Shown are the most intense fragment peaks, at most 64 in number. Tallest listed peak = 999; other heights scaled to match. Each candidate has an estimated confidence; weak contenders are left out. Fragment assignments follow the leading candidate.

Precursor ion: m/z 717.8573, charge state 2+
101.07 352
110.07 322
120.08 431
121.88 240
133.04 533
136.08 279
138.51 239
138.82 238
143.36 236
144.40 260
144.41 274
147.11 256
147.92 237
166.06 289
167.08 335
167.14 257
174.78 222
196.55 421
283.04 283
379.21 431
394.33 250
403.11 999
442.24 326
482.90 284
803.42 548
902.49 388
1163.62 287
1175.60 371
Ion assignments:
- 101.07: a1
- 133.04: immonium C(cam)
- 147.11: y1
- 403.11: b3-NH3
- 803.42: y7
- 902.49: y8
- 1175.60: y10
Suggested sequence: QMC(+57.02)LVTENAQIK - probable, 90%
Molecular formula: C59H103N17O20S2
Calculated mass: 1433.7007 Da
Precursor mass error: -0.4 ppm
Explained intensity: 36%
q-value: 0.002
Source protein: UPAR/Ly6 domain-containing protein (LOC115567119, A0A671XIT9)
Protein positions: 154-165
Protein's organism: Sparus aurata
Measured neutral mass: 1433.700 Da

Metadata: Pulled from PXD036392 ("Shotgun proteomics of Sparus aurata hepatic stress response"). The biological material was derived from Sparus aurata. Peptides were generated by digestion with trypsin. Measured on Q Exactive.